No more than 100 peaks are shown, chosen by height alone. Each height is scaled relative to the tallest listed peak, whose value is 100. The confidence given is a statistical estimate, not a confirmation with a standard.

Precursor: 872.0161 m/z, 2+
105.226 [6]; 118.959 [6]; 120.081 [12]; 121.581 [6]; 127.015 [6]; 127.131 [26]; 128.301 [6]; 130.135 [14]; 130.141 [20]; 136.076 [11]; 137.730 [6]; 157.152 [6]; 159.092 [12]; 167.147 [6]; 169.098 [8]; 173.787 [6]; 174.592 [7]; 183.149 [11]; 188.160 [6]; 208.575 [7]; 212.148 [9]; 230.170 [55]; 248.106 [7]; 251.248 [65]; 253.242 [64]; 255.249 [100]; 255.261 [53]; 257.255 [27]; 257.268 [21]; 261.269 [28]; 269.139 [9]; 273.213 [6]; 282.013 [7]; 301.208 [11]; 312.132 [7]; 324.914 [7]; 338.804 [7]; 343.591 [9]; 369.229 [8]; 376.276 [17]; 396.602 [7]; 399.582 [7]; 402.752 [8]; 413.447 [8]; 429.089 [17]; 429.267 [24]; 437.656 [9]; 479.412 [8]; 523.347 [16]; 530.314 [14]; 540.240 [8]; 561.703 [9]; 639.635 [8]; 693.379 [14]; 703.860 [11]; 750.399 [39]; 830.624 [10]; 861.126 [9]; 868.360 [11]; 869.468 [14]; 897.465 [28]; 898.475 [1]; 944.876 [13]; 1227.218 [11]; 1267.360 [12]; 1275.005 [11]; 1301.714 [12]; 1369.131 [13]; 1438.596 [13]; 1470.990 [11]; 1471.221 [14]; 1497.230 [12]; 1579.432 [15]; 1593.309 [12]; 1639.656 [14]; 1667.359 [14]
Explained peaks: 376.276 [y1 +K[+229.1629]]; 523.347 [y2 +F]; 301.208 [b1 +[+229.1629]-A]; 429.267 [b2 +Q]; 530.314 [b3 +T]; 693.379 [b4 +Y]; 750.399 [b5 +G]; 897.465 [b6 +F]; 273.213 [a1]; 869.468 [a6]; 120.081 [imm F]; 136.076 [imm Y]; 230.170 [tag ion]; 127.131 [reporter ion]; 130.135 [reporter ion]; 130.141 [reporter ion]; 898.475 [b6 isotope]
Candidates:
- [+229.1629]-AQTYGFPIIFK[+229.1629] - 0.99
Molecular formula: C80[13C]8H133N15[15N]2O19; Precursor mass error: +0.2 ppm; Explained intensity: 28%; Bond coverage: 8 of 10; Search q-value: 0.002

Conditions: Sample: Cyprinodon variegatus. Experimental condition: run type: fraction series; material: liver; sex: male; TMT mix: 5 ethinyl estradiol 100 ng/L pools and 5 solvent control (DMSO) pools; time: 7 days exposure. Proteolytic enzyme: trypsin. Measurements were performed with LTQ Orbitrap Elite as the instrument.